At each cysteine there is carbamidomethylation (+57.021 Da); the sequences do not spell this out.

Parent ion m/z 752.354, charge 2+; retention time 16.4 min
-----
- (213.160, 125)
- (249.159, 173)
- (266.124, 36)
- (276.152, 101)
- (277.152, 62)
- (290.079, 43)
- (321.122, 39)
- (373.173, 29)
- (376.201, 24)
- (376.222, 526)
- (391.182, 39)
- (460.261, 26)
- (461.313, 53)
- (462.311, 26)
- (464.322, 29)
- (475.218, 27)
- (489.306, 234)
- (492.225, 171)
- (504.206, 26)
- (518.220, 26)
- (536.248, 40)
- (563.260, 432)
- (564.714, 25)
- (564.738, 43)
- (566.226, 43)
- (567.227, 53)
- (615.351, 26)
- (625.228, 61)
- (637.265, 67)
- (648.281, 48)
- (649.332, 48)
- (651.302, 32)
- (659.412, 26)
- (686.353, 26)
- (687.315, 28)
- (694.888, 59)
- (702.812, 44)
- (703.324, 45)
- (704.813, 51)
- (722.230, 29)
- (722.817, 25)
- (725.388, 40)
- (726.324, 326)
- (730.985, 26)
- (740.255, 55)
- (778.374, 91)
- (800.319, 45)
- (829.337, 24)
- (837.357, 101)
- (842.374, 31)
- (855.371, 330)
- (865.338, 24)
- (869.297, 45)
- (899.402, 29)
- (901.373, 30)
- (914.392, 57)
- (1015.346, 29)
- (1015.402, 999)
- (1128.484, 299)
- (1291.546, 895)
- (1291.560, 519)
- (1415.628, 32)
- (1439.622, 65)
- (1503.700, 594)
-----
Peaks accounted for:
mz,ion
276.152,y2+ +EK
391.182,y3+ +D
492.225,y4+ +T
563.260,y5+ +A
726.324,y6+ +Y
855.371,y7+ +E
1015.402,y8+ +C
1128.484,y9+ +L
564.738,y9++
1291.546,y10+ +Y
702.812,y11++ +I
213.160,b2+ +VI
376.222,b3+ +Y
489.306,b4+ +L
649.332,b5+ +C
778.374,b6+ +E
373.173,y3-H2O+
837.357,y7-H2O+
637.265,y10-H2O++
1503.700,parent+
249.159,int(IY-CO)
277.152,int(IY)
290.079,int(CE)
566.226,int(YLCE)
Putative peptide: VIYLCEYATDEK (0.99)
Cleavages seen: 10 of 11; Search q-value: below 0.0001; From protein: Putative ATP/GTP-binding protein (Amuc_0066, B2ULC2); Residues: 192-203; Organism: Akkermansia muciniphila; Neutral mass: 1502.693 Da

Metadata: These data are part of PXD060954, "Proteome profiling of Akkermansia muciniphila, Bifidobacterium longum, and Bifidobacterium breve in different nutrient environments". Species: Akkermansia muciniphila ATCC BAA-835. Conditions of this sample: strain: ATCC BAA-835; treatment: monoculture; medium: BHI base medium; material: cell pellet; time: 24 h. Protein cleavage by trypsin. The instrument was timsTOF Pro.